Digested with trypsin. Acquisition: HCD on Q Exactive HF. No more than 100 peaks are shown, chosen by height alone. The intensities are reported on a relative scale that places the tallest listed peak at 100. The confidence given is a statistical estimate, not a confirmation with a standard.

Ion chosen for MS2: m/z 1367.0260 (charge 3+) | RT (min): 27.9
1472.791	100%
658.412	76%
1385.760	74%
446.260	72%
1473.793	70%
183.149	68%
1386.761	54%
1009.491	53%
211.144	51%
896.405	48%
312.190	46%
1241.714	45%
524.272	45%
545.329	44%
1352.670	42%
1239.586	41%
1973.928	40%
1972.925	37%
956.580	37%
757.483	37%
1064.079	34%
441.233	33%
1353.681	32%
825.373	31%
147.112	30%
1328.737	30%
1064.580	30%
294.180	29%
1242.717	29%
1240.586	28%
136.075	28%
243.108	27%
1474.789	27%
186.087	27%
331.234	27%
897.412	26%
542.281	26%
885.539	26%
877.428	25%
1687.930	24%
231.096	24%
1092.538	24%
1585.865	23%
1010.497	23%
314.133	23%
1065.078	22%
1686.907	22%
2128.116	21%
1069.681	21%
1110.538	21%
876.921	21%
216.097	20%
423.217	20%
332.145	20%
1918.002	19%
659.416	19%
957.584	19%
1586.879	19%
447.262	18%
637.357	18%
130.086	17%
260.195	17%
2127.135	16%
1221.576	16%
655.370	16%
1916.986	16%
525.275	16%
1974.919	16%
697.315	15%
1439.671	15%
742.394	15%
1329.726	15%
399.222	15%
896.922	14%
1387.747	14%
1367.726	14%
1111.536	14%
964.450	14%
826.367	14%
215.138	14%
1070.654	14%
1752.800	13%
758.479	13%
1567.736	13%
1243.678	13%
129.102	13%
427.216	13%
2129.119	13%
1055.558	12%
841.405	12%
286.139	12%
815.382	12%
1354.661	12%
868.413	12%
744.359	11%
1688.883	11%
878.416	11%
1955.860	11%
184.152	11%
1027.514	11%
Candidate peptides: {"ISEETHQALTELSQNAGYPITETLSGSGDLAQVLVDAIK": "very high"}
Elemental formula: C177H288N46O65; Monoisotopic mass: 4098.0645 Da; Bond coverage: 25 of 38; Neutral mass: 4098.056 Da
Peaks accounted for: 129.102 y_1-H2O | 130.086 y_1-NH3 | 136.075 imm. Y | 147.112 y_1 | 183.149 internal PI-CO | 184.152 internal PI-CO iso1 | 186.087 internal NA | 211.144 internal PI | 215.138 internal LT | 216.097 internal SQ | 231.096 internal ET | 243.108 internal QN | 260.195 y_2 | 286.139 internal GDL | 294.180 internal PIT-H2O | 312.190 internal PIT | 314.133 internal TET-H2O | 331.234 y_3 | 332.145 internal TET | 399.222 internal LVDA | 441.233 internal PITE | 446.260 y_4 | 447.262 y_4 iso1 | 542.281 internal PITET | 545.329 y_5 | 658.412 y_6 | 659.416 y_6 iso1 | 697.315 b_6 | 757.483 y_7 | 825.373 b_7 | 841.405 b_15++ | 868.413 b_16-NH3++ | 876.921 b_16++ | 877.428 b_16++ iso1 | 885.539 y_8 | 896.405 b_8 | 896.922 b_17-NH3++ | 897.412 b_8 iso1 | 956.580 y_9 | 957.584 y_9 iso1 | 1009.491 b_9 | 1010.497 b_9 iso1 | 1055.558 y_21-NH3++ | 1064.079 y_21++ | 1064.580 y_21++ iso1 | 1065.078 y_21++ iso2 | 1092.538 b_10-H2O | 1110.538 b_10 | 1111.536 b_10 iso1 | 1221.576 b_11-H2O | 1239.586 b_11 | 1240.586 b_11 iso1 | 1241.714 y_12 | 1242.717 y_12 iso1 | 1328.737 y_13 | 1352.670 b_12 | 1353.681 b_12 iso1 | 1385.760 y_14 | 1386.761 y_14 iso1 | 1472.791 y_15 | 1473.793 y_15 iso1 | 1474.789 y_15 iso2 | 1585.865 y_16 | 1586.879 y_16 iso1 | 1686.907 y_17 | 1972.925 b_18 | 1973.928 b_18 iso1 | 1974.919 b_18 iso2 | 2127.135 y_21